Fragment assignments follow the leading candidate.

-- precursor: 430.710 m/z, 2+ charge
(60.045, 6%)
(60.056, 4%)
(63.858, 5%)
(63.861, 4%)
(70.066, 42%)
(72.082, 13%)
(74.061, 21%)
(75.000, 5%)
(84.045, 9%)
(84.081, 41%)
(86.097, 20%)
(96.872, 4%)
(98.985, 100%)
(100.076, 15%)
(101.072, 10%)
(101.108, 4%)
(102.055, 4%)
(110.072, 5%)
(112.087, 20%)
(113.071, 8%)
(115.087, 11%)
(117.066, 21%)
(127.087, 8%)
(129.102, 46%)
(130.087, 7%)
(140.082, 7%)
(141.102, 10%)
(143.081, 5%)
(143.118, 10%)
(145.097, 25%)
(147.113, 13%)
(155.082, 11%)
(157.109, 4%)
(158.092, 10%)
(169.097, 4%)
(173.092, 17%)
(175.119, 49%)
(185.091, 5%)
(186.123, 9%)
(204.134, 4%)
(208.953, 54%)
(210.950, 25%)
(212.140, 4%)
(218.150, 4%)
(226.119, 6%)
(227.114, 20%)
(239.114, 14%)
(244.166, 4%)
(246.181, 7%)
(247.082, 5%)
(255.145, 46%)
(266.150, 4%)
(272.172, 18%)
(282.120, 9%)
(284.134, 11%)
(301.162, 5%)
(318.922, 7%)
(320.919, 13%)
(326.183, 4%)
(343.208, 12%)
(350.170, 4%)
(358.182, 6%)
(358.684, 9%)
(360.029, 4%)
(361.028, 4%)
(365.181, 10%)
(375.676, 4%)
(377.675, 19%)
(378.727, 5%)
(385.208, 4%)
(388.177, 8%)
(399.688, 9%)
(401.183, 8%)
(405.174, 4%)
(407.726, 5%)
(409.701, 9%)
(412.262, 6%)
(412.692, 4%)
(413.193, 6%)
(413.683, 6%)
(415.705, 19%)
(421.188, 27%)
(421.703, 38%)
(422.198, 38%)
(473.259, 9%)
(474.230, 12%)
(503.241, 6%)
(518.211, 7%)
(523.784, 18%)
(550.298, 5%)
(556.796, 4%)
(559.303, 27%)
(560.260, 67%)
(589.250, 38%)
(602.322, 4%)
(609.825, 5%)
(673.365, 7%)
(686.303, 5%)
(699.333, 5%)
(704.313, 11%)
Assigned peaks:
175.119 → y(1) +R
272.172 → y(2) +P
343.208 → y(3) +A
503.241 → y(4) +C[+57.0215]
560.260 → y(5) +G
358.684 → y(6)^2+ +R
301.162 → b(2) +[+57.0215]-SR
358.182 → b(3) +G
518.211 → b(4) +C[+57.0215]
589.250 → b(5) +A
686.303 → b(6) +P
157.109 → y(1)-H2O
158.092 → y(1)-NH3
255.145 → y(2)-NH3
326.183 → y(3)-NH3
699.333 → y(6)-NH3
350.170 → y(6)-NH3^2+
284.134 → b(2)-NH3
117.066 → a(1)
421.703 → prec-H2O^2+
422.198 → prec-NH3^2+
60.045 → immonium S
70.066 → immonium P
112.087 → immonium R-NH3
Proposed peptide: [+57.0215]-SRGC[+57.0215]APR
Confidence: 0.85
Also possible: another sequence or form (confidence 0.15)
Mods: carbamidomethylation on the N-terminus and carbamidomethylation on C4
Calculated monoisotopic mass: 859.4083 Da
Backbone bonds with an ion: 6 of 6
Order taken from the database: none

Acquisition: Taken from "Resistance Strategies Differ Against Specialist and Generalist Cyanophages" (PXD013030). Sample details: organism: Synechococcus; treatment: cyanophage infection. Peptides were generated by digestion with trypsin. Fragmentation: HCD; instrument: Q Exactive.